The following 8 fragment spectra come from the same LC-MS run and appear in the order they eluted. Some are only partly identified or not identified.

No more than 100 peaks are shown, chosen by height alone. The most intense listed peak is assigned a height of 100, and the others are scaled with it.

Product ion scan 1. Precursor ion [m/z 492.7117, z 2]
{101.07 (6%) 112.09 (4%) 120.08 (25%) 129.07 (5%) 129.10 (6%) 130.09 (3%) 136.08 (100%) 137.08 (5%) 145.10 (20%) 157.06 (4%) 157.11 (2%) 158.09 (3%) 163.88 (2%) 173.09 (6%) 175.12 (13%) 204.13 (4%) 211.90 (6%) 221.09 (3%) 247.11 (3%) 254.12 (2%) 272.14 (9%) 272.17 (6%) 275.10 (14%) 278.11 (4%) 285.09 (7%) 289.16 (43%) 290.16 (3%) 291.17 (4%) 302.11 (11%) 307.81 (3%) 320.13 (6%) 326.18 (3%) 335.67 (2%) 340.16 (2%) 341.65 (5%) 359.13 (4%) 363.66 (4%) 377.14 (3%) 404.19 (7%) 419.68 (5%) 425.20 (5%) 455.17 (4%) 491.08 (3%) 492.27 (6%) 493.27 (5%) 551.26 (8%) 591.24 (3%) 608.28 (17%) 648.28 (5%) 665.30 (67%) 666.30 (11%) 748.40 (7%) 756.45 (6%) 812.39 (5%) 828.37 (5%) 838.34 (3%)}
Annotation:
* 136.08 = Y immonium
* 665.30 = y6
* 289.16 = y2
* 120.08 = F immonium
* 608.28 = y5
* 175.12 = y1
* 666.30 = y6 isotope
* 302.11 = b2-H2O
* 272.14 = y2-NH3
* 551.26 = y4
* 404.19 = y3
* 320.13 = b2
* 101.07 = Q immonium
* 129.07 = a1
* 648.28 = y6-NH3
* 137.08 = Y immonium isotope
* 828.37 = y7
* 112.09 = R-NH3 immonium
* 359.13 = b3-H2O
* 157.06 = b1
* 278.11 = internal YGG
* 290.16 = y2 isotope
* 158.09 = y1-NH3
* 377.14 = b3
* 221.09 = internal YG
* 591.24 = y5-NH3
* 157.11 = y1-H2O
What it could be:
* [+27.9949]-QYGGFDNR (good)

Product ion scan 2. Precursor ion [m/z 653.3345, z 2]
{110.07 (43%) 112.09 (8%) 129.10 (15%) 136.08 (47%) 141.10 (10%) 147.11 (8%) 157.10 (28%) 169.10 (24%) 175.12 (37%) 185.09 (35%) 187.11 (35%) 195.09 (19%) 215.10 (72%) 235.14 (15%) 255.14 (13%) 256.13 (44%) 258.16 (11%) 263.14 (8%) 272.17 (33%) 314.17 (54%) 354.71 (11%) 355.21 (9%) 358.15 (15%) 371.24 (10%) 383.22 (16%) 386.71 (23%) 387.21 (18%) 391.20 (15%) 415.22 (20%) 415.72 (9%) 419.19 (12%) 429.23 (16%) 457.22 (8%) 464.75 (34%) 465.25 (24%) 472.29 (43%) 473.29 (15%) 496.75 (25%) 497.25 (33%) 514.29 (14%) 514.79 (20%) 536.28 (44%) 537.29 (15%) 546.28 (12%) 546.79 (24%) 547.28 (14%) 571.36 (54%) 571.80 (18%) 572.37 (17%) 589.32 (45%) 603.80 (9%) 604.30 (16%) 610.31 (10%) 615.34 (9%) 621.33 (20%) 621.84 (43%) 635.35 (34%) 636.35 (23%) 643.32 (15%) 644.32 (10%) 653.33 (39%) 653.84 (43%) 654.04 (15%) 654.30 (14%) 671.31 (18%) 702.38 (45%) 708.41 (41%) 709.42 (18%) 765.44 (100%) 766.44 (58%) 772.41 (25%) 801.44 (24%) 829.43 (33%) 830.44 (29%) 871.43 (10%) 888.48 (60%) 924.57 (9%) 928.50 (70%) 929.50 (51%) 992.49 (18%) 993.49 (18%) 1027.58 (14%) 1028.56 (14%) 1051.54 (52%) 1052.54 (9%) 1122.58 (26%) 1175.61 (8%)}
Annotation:
* 765.44 = y7-CH4SO
* 215.10 = b2
* 928.50 = y8-CH4SO
* 766.44 = y7-CH4SO isotope
* 571.36 = y5-CH4SO
* 314.17 = b3
* 929.50 = y8-CH4SO isotope
* 136.08 = Y immonium
* 536.28 = y4
* 472.29 = y4-CH4SO
* 653.84 = parent^2+ isotope
* 110.07 = H immonium
* 708.41 = y6-CH4SO
* 653.33 = parent^2+
* 175.12 = y1
* 187.11 = a2
* 635.35 = y5
* 464.75 = y8-CH4SO^2+
* 829.43 = y7
* 830.44 = y7 isotope
* 772.41 = y6
* 496.75 = y8^2+
* 465.25 = y8-CH4SO^2+ isotope
* 386.71 = y6^2+
* 636.35 = y5 isotope
* 415.22 = y7^2+
* 621.33 = parent-CH4SO^2+
* 709.42 = y6-CH4SO isotope
* 671.31 = b6
* 387.21 = y6^2+ isotope
* 993.49 = y8 isotope
* 571.80 = y10-CH4SO^2+
* 992.49 = y8
* 572.37 = y5-CH4SO isotope
* 383.22 = y7-CH4SO^2+
* 643.32 = a6
* 358.15 = internal YGH
* 473.29 = y4-CH4SO isotope
* 537.29 = y4 isotope
* 546.28 = y9^2+
* 258.16 = y2-CH4SO
* 354.71 = y6-CH4SO^2+
* 871.43 = b8
* 644.32 = a6 isotope
* 371.24 = y3-CH4SO
* 415.72 = y7^2+ isotope
* 603.80 = y10^2+
* 112.09 = R-NH3 immonium
* 457.22 = internal VYGH
What it could be:
* VDVYGHVTLM[+15.9949]R (firm)

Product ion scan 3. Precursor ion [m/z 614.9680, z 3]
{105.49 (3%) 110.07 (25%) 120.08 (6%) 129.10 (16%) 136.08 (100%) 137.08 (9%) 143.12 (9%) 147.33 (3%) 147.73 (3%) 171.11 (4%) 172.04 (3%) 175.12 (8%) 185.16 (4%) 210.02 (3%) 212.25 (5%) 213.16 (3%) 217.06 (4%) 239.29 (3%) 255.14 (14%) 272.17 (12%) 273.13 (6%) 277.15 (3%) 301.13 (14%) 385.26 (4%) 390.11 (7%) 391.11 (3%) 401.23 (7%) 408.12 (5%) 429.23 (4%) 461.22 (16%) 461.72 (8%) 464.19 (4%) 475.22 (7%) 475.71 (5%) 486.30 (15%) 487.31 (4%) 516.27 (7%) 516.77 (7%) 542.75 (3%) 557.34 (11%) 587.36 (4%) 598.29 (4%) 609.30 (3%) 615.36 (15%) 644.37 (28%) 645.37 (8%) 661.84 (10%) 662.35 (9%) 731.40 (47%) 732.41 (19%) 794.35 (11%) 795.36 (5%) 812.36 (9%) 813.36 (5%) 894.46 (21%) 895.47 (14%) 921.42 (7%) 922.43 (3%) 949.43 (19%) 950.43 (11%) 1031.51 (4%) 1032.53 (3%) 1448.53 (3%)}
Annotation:
* 136.08 = Y immonium
* 731.40 = y7
* 644.37 = y6
* 110.07 = H immonium
* 894.46 = y8
* 949.43 = b7
* 732.41 = y7 isotope
* 486.30 = y4
* 255.14 = y2-NH3
* 895.47 = y8 isotope
* 301.13 = internal YH
* 272.17 = y2
* 950.43 = b7 isotope
* 794.35 = b6-H2O
* 557.34 = y5
* 661.84 = y11^2+
* 812.36 = b6
* 137.08 = Y immonium isotope
* 175.12 = y1
* 645.37 = y6 isotope
* 390.11 = b3-H2O
* 516.77 = y9^2+ isotope
* 516.27 = y9^2+
* 475.22 = b7^2+
* 273.13 = internal YH-CO
* 795.36 = b6-H2O isotope
* 408.12 = b3
* 487.31 = y4 isotope
* 464.19 = internal YHY
* 217.06 = a2
* 429.23 = internal KYH
* 385.26 = y3
* 609.30 = parent-NH3^3+
* 391.11 = b3-H2O isotope
What it could be:
* C[+39.9949]TYIKYHYSSATIPR (fair)

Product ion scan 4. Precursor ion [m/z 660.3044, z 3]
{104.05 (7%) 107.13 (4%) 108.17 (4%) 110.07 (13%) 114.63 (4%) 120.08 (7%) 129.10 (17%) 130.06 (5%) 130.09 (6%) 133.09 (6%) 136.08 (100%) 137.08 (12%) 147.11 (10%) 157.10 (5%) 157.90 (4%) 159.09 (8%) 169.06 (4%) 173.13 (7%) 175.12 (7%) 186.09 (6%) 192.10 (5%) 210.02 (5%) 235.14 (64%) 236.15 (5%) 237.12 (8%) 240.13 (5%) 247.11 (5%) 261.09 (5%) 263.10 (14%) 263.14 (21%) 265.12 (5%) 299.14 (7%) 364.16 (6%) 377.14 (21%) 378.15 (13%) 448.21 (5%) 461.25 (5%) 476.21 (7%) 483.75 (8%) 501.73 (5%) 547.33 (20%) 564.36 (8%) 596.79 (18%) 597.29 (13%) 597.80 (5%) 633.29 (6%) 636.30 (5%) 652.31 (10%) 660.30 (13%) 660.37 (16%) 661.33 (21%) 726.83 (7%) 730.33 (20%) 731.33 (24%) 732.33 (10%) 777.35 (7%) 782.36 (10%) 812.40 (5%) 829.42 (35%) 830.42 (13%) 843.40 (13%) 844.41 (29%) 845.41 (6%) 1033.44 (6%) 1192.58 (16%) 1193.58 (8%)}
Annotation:
* 136.08 = Y immonium
* 235.14 = a2
* 829.42 = y7
* 263.14 = b2
* 596.79 = y10^2+
* 129.10 = y1-H2O
* 1192.58 = y10
* 597.29 = y10^2+ isotope
* 830.42 = y7 isotope
* 110.07 = H immonium
* 137.08 = Y immonium isotope
* 147.11 = y1
* 652.31 = y11-H2O^2+
* 159.09 = W immonium
* 483.75 = y8^2+
* 237.12 = internal YT-CO
* 1193.58 = y10 isotope
* 726.83 = y12^2+
* 777.35 = y13^2+
* 104.05 = M immonium
* 633.29 = y5
* 364.16 = internal PEH
* 130.09 = y1-NH3
* 236.15 = a2 isotope
* 265.12 = internal YT
* 261.09 = internal ME
* 247.11 = internal YT-H2O
* 812.40 = y7-NH3
* 157.10 = internal VG
* 597.80 = y10^2+ 2nd isotope
* 461.25 = y3
What it could be:
* VYYTMEPEHPVGN[+0.9840]WQK (good)
* VYYTMEPEHPVGNWQ[+0.9840]K (speculative)

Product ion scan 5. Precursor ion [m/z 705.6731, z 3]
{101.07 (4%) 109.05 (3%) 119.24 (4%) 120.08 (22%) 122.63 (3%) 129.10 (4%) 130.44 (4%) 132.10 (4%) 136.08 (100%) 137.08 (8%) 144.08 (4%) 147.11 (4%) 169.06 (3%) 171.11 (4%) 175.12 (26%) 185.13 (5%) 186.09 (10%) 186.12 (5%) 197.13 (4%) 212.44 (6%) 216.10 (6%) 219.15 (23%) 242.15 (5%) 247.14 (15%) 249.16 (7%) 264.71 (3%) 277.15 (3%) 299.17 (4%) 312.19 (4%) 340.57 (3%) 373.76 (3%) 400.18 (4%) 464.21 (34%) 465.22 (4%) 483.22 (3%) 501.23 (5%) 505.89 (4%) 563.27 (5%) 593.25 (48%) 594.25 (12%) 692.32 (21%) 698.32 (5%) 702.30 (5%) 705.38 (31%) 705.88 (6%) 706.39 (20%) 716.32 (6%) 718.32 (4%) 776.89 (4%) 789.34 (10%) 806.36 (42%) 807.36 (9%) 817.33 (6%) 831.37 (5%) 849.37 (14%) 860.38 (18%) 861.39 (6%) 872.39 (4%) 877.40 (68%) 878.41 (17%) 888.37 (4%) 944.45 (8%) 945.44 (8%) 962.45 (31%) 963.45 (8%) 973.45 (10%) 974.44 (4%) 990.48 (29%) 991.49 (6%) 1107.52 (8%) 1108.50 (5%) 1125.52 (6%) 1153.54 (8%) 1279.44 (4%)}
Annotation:
* 136.08 = Y immonium
* 877.40 = y8
* 593.25 = y5
* 806.36 = y7
* 464.21 = y4
* 962.45 = b9
* 990.48 = y9
* 175.12 = y1
* 219.15 = a2
* 120.08 = F immonium
* 692.32 = y6
* 860.38 = y8-NH3
* 878.41 = y8 isotope
* 247.14 = b2
* 849.37 = b8
* 973.45 = y9-NH3
* 186.09 = internal AN
* 789.34 = y7-NH3
* 807.36 = y7 isotope
* 1153.54 = y10
* 945.44 = b9-H2O isotope
* 137.08 = Y immonium isotope
* 1107.52 = b10-H2O
* 963.45 = b9 isotope
* 944.45 = b9-H2O
* 249.16 = internal LY-CO
* 991.49 = y9 isotope
* 1125.52 = b10
* 216.10 = internal SQ
* 1108.50 = b10-NH3
* 831.37 = b8-H2O
* 185.13 = internal IA
* 299.17 = internal IAN
* 465.22 = y4 isotope
* 400.18 = internal N[+0.9840]GNL
* 101.07 = Q immonium
* 277.15 = internal LY
What it could be:
* FVSQTN[+0.9840]GNLYIANVESSDR (fair)
* FVSQTNGN[+0.9840]LYIANVESSDR (speculative)
* FVSQ[+0.9840]TNGNLYIANVESSDR (speculative)

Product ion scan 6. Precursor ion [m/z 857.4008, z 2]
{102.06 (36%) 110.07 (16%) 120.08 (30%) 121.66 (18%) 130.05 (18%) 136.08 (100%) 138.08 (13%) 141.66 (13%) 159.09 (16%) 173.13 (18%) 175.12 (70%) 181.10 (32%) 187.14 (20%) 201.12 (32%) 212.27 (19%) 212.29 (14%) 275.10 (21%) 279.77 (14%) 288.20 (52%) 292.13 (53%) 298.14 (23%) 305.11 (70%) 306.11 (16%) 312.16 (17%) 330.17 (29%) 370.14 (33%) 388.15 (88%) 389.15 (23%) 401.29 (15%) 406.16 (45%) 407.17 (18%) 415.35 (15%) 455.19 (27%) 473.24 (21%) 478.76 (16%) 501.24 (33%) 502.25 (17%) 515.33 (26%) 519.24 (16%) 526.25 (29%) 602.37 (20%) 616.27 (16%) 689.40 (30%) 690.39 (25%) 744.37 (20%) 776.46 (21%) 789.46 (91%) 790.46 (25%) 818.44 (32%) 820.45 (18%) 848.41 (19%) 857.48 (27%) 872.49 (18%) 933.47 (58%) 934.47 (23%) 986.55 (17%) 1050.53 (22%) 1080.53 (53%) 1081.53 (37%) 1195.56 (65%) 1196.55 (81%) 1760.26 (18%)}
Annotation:
* 388.15 = b3-H2O
* 1196.55 = y11 isotope
* 305.11 = b2
* 175.12 = y1
* 1195.56 = y11
* 933.47 = y9
* 1080.53 = y10
* 288.20 = y2
* 406.16 = b3
* 1081.53 = y10 isotope
* 102.06 = E immonium
* 501.24 = b4-H2O
* 818.44 = y8
* 120.08 = F immonium
* 689.40 = y7
* 330.17 = internal TID
* 515.33 = y5
* 690.39 = y7 isotope
* 934.47 = y9 isotope
* 389.15 = b3-H2O isotope
* 602.37 = y6
* 848.41 = parent-H2O^2+
* 312.16 = internal TID-H2O
* 306.11 = b2 isotope
* 616.27 = b5-H2O
* 519.24 = b4
What it could be:
* [+27.9949]-FETIDFDESSGAVLR (good)

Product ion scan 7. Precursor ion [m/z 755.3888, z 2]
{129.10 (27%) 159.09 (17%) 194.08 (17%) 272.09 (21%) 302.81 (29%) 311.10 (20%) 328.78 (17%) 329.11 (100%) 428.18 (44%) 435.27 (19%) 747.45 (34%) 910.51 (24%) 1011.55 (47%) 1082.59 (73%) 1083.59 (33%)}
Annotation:
* 329.11 = b3
* 1082.59 = y10
* 1011.55 = y9
* 428.18 = b4
* 747.45 = y7
* 1083.59 = y10 isotope
* 910.51 = y8
* 272.09 = b2
* 311.10 = b3-H2O
* 435.27 = y3
What it could be:
* [+27.9949]-NEGVATYAAAVLFR (good)

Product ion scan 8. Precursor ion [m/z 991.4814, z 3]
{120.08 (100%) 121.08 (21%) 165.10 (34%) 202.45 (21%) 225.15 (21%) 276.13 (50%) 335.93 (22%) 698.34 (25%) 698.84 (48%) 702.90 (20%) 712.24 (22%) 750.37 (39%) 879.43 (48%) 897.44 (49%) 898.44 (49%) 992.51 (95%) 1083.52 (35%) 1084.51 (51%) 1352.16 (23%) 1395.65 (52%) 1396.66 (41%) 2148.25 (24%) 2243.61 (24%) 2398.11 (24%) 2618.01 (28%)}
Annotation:
* 120.08 = F immonium
* 1395.65 = y12
* 276.13 = b2
* 897.44 = y8
* 898.44 = y8 isotope
* 879.43 = y8-H2O
* 1396.66 = y12 isotope
* 750.37 = y7
* 1083.52 = y9
* 698.34 = y12^2+
* 121.08 = F immonium isotope
What it could be:
* FQPSLGAC[+57.0215]VVELEFPSQWFSQSATTR (tentative)

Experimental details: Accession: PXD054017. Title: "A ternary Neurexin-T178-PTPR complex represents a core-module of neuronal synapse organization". Species listed for the study: Mus musculus and Rattus norvegicus. Protease for the digest: trypsin.